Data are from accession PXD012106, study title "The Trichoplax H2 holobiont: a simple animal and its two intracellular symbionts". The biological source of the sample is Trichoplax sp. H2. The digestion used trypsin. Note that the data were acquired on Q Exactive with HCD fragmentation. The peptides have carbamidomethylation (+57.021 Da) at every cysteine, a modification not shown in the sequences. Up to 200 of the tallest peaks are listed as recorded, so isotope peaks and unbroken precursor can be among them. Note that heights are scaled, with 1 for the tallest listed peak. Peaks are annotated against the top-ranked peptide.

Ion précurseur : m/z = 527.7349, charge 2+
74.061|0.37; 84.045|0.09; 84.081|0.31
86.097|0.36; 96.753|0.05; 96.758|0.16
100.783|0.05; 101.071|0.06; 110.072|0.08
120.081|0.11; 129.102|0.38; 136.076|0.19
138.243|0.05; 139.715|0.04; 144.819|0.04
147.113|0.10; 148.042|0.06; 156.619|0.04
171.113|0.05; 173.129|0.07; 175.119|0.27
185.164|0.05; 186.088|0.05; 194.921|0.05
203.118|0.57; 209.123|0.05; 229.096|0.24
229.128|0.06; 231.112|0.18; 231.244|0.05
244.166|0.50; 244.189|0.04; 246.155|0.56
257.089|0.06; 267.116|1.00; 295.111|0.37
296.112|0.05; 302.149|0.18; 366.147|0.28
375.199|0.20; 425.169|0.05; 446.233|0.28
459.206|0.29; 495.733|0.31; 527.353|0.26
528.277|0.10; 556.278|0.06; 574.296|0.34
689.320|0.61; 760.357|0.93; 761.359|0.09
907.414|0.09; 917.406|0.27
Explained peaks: y1 +R at 175.12, y2 +A at 246.16, y3 +E at 375.20, y4 +A at 446.23, y5 +Q at 574.30, y6 +D at 689.32, y7 +A at 760.36, b2 +M(ox)F at 295.11, b3 +A at 366.15, y2-17 at 229.13, y5-18 at 556.28, b2-64 at 231.11, b3-64 at 302.15, a2 at 267.12, prec-64^2 at 495.73, immonium E-18 at 84.05, immonium Q at 101.07, immonium F at 120.08, b2 iso1 at 296.11, y7 iso1 at 761.36
Putative peptide: M(ox)FADQAEAR - 0.99
Molecular formula: C43H67N13O16S | Calculated monoisotopic mass: 1053.4549 Da | Mass error: +0.3 ppm | Share of listed intensity explained: 54% | Bonds covered: 7 of 8 | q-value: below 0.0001 | Protein match: Ribosomal protein L19 (TRIADDRAFT_64417, B3SDH9) | Location: 154-162 | Observed mass: 1053.455 Da | Stretches of unproven order: M1-F2